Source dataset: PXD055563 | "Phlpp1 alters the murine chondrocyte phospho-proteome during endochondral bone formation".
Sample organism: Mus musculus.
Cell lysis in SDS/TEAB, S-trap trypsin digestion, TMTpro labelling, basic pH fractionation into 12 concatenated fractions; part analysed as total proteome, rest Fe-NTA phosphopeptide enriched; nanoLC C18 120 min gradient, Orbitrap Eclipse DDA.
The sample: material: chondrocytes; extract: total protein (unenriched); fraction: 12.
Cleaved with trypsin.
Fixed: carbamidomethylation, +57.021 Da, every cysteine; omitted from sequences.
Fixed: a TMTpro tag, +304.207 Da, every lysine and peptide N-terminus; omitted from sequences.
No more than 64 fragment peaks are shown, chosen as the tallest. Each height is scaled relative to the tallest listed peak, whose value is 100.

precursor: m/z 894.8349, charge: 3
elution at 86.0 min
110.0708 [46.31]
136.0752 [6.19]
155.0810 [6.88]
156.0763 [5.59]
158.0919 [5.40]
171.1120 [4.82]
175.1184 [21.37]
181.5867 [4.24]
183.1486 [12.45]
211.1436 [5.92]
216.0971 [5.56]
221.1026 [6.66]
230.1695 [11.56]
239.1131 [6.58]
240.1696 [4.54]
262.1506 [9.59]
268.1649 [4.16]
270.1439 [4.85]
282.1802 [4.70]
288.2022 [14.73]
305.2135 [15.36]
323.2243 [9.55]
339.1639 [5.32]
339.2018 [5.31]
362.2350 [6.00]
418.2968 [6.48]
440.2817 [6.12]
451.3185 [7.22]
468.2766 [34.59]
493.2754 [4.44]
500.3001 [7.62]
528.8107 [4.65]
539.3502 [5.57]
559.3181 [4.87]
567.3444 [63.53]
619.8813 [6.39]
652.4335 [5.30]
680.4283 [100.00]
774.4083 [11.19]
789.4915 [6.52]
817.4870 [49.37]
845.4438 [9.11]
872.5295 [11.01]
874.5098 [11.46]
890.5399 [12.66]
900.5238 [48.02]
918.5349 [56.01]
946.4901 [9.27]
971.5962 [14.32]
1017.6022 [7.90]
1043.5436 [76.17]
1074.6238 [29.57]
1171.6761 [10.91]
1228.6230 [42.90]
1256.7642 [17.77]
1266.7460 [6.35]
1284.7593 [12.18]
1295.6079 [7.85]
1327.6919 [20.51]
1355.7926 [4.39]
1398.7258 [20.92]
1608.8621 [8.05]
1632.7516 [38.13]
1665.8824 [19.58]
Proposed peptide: YVIHTVGPIAVGQPTASQAAELR
Reliability: 99%
PTMs: only the fixed ones
Calculated monoisotopic mass: 2681.4825 Da
Precursor mass error: +0.1 ppm
Explained intensity: 84%
Bond coverage: 18 of 22
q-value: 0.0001
From protein: ADP-ribose glycohydrolase MACROD1 (Macrod1, Q922B1)
Residues: 220-242
Organism: Mus musculus
Order not shown by the fragments: G12-Q13, S17-Q18, A19-E21
Explained peaks:
* 110.0708 = imm(H)
* 136.0752 = imm(Y)
* 155.0810 = GP internal
* 158.0919 = y1-NH3
* 171.1120 = AV internal
* 175.1184 = y1
* 183.1486 = PI-CO internal
* 211.1436 = PI internal
* 216.0971 = SQ internal
* 221.1026 = HT-H2O internal
* 239.1131 = HT internal
* 268.1649 = GPI internal
* 270.1439 = PTA internal
* 282.1802 = PIA internal
* 288.2022 = y2
* 305.2135 = intact tag
* 339.2018 = GPIA internal
* 440.2817 = a1
* 468.2766 = b1
* 500.3001 = b6-H2O(2+)
* 528.8107 = b7-H2O(2+)
* 539.3502 = a2
* 559.3181 = y5
* 567.3444 = b2
* 652.4335 = a3
* 680.4283 = b3
* 774.4083 = y7
* 789.4915 = a4
* 817.4870 = b4
* 845.4438 = y8
* 890.5399 = a5
* 900.5238 = b5-H2O
* 918.5349 = b5
* 946.4901 = y9
* 1017.6022 = b6
* 1043.5436 = y10
* 1074.6238 = b7
* 1171.6761 = b8
* 1228.6230 = y12
* 1256.7642 = a9
* 1266.7460 = b9-H2O
* 1284.7593 = b9
* 1327.6919 = y13
* 1355.7926 = b10
* 1398.7258 = y14
* 1608.8621 = y16
* 1665.8824 = y17